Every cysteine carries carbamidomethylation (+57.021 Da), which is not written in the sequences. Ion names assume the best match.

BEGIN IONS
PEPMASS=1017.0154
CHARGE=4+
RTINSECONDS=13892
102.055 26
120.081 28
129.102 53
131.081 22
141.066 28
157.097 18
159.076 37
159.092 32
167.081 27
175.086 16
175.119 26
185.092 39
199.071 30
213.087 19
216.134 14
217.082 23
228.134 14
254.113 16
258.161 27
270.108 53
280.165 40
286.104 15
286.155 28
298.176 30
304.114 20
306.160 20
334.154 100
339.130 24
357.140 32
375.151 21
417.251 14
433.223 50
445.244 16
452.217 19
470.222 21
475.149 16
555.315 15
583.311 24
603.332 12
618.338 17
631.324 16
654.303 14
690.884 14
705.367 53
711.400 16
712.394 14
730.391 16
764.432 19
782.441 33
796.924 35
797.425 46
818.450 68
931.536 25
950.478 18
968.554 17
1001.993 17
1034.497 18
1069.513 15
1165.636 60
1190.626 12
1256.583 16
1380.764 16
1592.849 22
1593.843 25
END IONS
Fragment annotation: y7 (818.45) | y10 (1165.64) | b3-H2O (270.11) | y6 (705.37) | internal-FWV (433.22) | y14++ iso1 (797.43) | internal-PSI-H2O (280.17) | b2 (159.08) | y14++ (796.92) | b4-H2O (357.14) | imm W (159.09) | internal-PSI (298.18) | imm F (120.08) | b2-H2O (141.07) | y1 (175.12) | imm E (102.06) | y14 iso1 (1593.84) | y8 (931.54) | internal-PDGSIL (583.31) | y14 (1592.85) | a2 (131.08) | b4 (375.15) | internal-PDGSI (470.22) | internal-SES (304.11) | y5 (618.34) | y12 (1380.76) | internal-PSIF (445.24) | internal-PSIFW (631.32) | internal-PSIFWV (730.39) | internal-PM[Oxidation]DD (475.15) | internal-SES-H2O (286.10) | y19++ (1069.51) | y12++ (690.88) | b7-H2O (654.30)
Match: ASESPSIFWVLPDGSILKAPM[Oxidation]DDPDSKFSILSSGWLR
Estimated probability: 0.90
Other contenders: none
Precursor error: +2.1 ppm

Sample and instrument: The sample was prepared from Homo sapiens. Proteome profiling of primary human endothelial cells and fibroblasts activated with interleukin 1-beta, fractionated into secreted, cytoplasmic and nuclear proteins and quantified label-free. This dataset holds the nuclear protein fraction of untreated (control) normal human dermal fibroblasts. Sample details: material: primary fibroblasts; treatment: untreated control; extract: nuclear protein fraction; method: LC-MS/MS Q Exactive, data-dependent, label-free. Proteins were subjected to digestion with trypsin. Peptide fragmentation: HCD.